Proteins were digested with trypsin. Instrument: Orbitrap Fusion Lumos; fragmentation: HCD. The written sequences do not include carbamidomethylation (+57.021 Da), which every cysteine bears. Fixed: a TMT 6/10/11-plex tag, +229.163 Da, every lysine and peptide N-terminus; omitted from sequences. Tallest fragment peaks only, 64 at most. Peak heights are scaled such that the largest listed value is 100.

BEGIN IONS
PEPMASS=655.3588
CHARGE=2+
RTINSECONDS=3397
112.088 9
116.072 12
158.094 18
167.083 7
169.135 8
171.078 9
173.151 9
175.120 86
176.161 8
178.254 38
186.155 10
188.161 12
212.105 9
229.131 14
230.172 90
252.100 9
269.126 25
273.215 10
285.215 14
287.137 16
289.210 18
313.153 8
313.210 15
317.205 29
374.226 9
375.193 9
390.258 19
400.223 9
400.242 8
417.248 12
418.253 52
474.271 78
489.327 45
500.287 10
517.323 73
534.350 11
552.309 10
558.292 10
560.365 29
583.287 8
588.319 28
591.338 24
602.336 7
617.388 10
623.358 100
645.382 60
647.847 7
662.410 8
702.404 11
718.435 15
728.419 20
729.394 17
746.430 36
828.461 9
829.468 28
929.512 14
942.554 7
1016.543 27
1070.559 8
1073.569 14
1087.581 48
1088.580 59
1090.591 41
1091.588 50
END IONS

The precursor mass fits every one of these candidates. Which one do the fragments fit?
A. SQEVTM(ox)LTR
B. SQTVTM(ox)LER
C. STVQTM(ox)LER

Answer: C
Matches among the b and y ions: 2 for A, 5 for B and 7 for C.

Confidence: 99%
Labelled peaks: 175.120 = y1; 417.248 = y3; 317.205 = b1; 418.253 = b2; 517.323 = b3; 645.382 = b4; 746.430 = b5; 158.094 = y1-17; 287.137 = y2-17; 400.223 = y3-17; 500.287 = y4-64; 729.394 = y6-64; 828.461 = y7-64; 929.512 = y8-64; 400.242 = b2-18; 728.419 = b5-18; 829.468 = b6-64; 942.554 = b7-64; 289.210 = a1; 390.258 = a2; 489.327 = a3; 617.388 = a4; 718.435 = a5; 623.358 = p-64^2+; 112.088 = immonium R-17; 230.172 = whole tag